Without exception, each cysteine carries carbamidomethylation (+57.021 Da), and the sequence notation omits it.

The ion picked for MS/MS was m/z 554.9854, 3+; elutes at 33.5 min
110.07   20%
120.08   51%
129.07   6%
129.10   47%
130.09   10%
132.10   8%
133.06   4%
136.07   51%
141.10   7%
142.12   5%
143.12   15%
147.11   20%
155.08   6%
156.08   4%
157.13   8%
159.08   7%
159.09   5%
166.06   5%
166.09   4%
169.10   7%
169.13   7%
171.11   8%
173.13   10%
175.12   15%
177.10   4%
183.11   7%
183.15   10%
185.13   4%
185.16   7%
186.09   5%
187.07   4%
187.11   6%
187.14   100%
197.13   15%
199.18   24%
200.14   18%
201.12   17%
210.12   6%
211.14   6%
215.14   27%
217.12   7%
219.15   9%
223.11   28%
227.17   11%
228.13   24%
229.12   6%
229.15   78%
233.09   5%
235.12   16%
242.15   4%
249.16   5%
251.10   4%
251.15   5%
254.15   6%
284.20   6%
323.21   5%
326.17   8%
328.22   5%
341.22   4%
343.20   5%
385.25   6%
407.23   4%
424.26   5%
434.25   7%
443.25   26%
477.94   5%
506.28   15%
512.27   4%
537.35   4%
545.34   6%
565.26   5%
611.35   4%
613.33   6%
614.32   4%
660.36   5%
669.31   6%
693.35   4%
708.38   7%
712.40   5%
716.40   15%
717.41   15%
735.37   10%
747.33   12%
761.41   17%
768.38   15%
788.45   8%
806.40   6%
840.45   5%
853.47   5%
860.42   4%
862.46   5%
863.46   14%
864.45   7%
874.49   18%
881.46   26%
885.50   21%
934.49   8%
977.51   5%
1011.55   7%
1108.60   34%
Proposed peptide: TIQVIPHITDEIKR
Assignment confidence: very likely, 90%
Close rivals: none found
PTMs: none; Calculated monoisotopic mass: 1661.9465 Da; Mass error: -7.3 ppm; Explained intensity: 28%; Backbone bonds with an ion: 10 of 13; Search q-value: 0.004; Observed mass: 1661.934 Da; Order taken from the database: T1-I2, E11-K13
Annotated peaks: [(175.12, "y1"), (545.34, "y4"), (660.36, "y5"), (761.41, "y6"), (874.49, "y7"), (1011.55, "y8"), (506.28, "y8++"), (1108.60, "y9"), (611.35, "y10++"), (215.14, "b2"), (343.20, "b3"), (200.14, "y3-NH3++"), (716.40, "y12-NH3++"), (197.13, "b2-H2O"), (326.17, "b3-NH3"), (424.26, "b4-H2O"), (187.14, "a2"), (341.22, "internal IQV"), (110.07, "Imm-H")]

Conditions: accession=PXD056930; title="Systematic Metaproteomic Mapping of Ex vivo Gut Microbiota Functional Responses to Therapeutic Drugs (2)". Ex vivo fecal microbiota cultured with drugs; proteins trypsin-digested; label-free nanoLC-MS/MS on C18 tip column, 1 h gradient, Orbitrap Exploris 480, DDA top-15 HCD. Proteins were cut into peptides with trypsin. Spectra from Orbitrap Exploris 480, fragmentation method HCD.